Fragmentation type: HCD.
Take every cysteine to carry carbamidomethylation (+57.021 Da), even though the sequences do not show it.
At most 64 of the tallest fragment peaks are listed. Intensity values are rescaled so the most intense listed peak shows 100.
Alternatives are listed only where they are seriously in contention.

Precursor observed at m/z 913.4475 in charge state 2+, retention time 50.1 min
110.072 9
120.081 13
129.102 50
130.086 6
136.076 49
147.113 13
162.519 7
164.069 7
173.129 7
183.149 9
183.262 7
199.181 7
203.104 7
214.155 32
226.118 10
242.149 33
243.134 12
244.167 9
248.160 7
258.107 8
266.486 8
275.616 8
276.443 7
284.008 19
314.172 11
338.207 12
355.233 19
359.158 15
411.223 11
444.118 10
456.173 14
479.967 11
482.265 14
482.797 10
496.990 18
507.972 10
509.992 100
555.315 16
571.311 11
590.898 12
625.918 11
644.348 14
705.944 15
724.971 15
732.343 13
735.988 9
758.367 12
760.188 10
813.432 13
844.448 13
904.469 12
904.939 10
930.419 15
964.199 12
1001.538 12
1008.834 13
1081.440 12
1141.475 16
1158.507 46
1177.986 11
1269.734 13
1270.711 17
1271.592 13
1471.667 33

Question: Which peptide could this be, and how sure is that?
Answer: QLIEAINNGDFEAYTK
Assignment confidence: fairly high, 90%
Also possible: none

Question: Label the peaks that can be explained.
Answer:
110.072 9 none
120.081 13 Imm-F
129.102 50 y1-H2O
130.086 6 y1-NH3
136.076 49 Imm-Y
147.113 13 y1
162.519 7 none
164.069 7 none
173.129 7 none
183.149 9 none
183.262 7 none
199.181 7 none
203.104 7 none
214.155 32 a2
226.118 10 none
242.149 33 b2
243.134 12 none
244.167 9 none
248.160 7 y2
258.107 8 none
266.486 8 none
275.616 8 none
276.443 7 none
284.008 19 none
314.172 11 internal-IEA
338.207 12 b3-NH3
355.233 19 b3
359.158 15 none
411.223 11 y3
444.118 10 none
456.173 14 none
479.967 11 none
482.265 14 y4
482.797 10 none
496.990 18 none
507.972 10 none
509.992 100 none
555.315 16 b5
571.311 11 none
590.898 12 none
625.918 11 none
644.348 14 none
705.944 15 none
724.971 15 none
732.343 13 none
735.988 9 none
758.367 12 y6
760.188 10 none
813.432 13 none
844.448 13 none
904.469 12 none
904.939 10 precursor-NH3++
930.419 15 y8
964.199 12 none
1001.538 12 none
1008.834 13 none
1081.440 12 none
1141.475 16 y10-NH3
1158.507 46 y10
1177.986 11 none
1269.734 13 none
1270.711 17 none
1271.592 13 y11
1471.667 33 y13

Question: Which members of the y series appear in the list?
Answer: y1, y2, y3, y4, y6, y8, y10, y11 and y13.